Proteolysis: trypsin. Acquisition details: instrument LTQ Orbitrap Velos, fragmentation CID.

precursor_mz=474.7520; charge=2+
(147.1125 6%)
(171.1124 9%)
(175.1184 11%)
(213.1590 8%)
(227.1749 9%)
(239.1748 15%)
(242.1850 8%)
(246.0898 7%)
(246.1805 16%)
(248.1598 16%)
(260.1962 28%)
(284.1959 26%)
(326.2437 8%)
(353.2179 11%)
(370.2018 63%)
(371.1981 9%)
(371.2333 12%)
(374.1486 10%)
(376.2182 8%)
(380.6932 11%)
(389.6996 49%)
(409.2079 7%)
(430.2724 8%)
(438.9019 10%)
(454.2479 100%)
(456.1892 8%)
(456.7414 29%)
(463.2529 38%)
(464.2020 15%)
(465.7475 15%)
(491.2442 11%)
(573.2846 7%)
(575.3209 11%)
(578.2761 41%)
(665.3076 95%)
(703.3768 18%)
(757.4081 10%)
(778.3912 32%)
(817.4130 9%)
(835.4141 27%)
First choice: LGLSSDQTK
How sure: near certain
PTMs: none
Explained intensity: 45%
Backbone bonds with an ion: 8 of 8
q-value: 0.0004
Order not fixed by the main ion series: none
Assignments: 147.1125 -> y1; 248.1598 -> y2; 376.2182 -> y3; 491.2442 -> y4; 578.2761 -> y5; 665.3076 -> y6; 778.3912 -> y7; 389.6996 -> y7++; 835.4141 -> y8; 171.1124 -> b2; 284.1959 -> b3; 573.2846 -> b6; 380.6932 -> y7-H2O++; 409.2079 -> y8-H2O++; 353.2179 -> b4-H2O; 465.7475 -> prec-H2O++